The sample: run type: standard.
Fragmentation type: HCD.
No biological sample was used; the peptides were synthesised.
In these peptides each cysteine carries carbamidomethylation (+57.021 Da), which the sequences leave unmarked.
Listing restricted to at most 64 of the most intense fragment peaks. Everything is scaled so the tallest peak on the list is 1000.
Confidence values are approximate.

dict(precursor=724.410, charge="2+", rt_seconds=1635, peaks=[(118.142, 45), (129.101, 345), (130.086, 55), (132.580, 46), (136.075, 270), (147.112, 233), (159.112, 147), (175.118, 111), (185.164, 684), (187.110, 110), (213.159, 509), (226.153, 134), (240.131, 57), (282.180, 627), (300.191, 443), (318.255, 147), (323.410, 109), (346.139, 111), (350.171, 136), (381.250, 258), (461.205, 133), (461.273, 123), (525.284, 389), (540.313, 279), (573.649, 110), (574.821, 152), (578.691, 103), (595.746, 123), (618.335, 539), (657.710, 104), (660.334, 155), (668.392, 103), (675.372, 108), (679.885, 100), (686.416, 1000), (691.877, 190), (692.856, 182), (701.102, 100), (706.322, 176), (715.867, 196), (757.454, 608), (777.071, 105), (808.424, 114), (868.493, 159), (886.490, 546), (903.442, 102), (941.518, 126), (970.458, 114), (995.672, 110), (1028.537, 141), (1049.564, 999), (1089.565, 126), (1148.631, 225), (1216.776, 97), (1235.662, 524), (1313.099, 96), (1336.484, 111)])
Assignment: VLSVYEAPKTNVK (prob. 99%)
PTMs: none
Formula: C66H110N16O20
Calculated mass: 1446.8082 Da
Intensity explained: 71%
Annotated peaks:
  129.101 y(1)-H2O
  130.086 y(1)-NH3
  136.075 immonium Y
  147.112 y(1)
  185.164 a(2)
  213.159 b(2)
  226.153 int PK
  282.180 b(3)-H2O
  300.191 b(3)
  350.171 int SVY
  381.250 b(4)-H2O
  461.205 int YEAP
  461.273 y(4)
  525.284 y(9)^2
  540.313 int PKTNV
  574.821 y(10)^2
  618.335 y(11)^2
  686.416 y(6)
  757.454 y(7)
  868.493 y(8)-H2O
  886.490 y(8)
  1049.564 y(9)
  1148.631 y(10)
  1235.662 y(11)